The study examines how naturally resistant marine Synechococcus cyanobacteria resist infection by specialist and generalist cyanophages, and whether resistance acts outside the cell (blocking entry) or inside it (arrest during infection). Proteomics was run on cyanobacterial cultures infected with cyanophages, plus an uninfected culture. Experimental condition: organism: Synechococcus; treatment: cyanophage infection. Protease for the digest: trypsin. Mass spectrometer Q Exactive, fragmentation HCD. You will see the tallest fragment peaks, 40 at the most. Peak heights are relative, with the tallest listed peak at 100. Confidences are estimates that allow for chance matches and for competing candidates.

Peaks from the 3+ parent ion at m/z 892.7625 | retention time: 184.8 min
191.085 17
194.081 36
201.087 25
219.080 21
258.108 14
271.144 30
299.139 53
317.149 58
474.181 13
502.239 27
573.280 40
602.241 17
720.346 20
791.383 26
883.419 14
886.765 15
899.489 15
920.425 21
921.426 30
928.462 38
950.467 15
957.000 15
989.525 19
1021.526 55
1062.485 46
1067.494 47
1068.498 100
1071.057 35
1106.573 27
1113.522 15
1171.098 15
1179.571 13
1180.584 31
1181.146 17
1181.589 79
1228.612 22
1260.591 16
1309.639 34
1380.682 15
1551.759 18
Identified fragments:
950.467  y9
1113.522  y10 +Y
1260.591  y11 +F
928.462  y16++
258.108  b2 +QE
921.426  b15++
886.765  p-H2O+++
Best match: QEAYESIPEK(cam)LAFYDYVGNSPAK (outside chance, 25%); QEAYESIPE(cam)KLAFYDYVGNSPAK (outside chance, 10%)
The site of the modification is ambiguous.
Neutral mass: 2675.266 Da